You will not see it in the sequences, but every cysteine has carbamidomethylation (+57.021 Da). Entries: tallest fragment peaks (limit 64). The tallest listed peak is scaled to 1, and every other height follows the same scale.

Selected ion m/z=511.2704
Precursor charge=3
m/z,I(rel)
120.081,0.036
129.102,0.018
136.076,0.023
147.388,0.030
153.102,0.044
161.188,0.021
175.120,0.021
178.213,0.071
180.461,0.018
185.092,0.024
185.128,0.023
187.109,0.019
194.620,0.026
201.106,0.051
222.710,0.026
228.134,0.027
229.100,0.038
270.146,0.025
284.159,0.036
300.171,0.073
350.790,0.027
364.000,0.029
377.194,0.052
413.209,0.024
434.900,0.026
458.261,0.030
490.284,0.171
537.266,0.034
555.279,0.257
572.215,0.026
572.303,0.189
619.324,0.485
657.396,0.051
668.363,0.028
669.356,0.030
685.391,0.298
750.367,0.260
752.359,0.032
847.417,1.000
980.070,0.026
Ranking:
#1 KESLNIPMELAMR, very strong, 99%
PTMs: none; Chemical formula: C65H114N18O20S2; Calculated mass: 1530.7898 Da; Protein: Replication factor C subunit 3 (LOC113497908, A0A7E5VYU3); Protein's organism: Trichoplusia ni; Residues the ladder does not order: K1-L4, A11-M12
Fragment annotation: y7 = 847.417; y5 = 619.324; b6 = 685.391; y6 = 750.367; b5-17 = 555.279; b5 = 572.303; y4 = 490.284; y3 = 377.194; a6 = 657.396; internal PM-28 = 201.106; internal PM = 229.100; b4 = 458.261; b6-17 = 668.363; internal LN = 228.134; internal LA = 185.128; y1 = 175.120

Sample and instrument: The study covers Spodoptera frugiperda and Trichoplusia ni. Experimental condition: strain: High Five; material: cells; extract: tryptic peptides, high pH reversed-phase prefractionated; method: MaxQuant Andromeda peak list, HCD FTMS. Proteins were proteolysed with trypsin. Charge deconvolution was applied to those fragments whose charge was readable.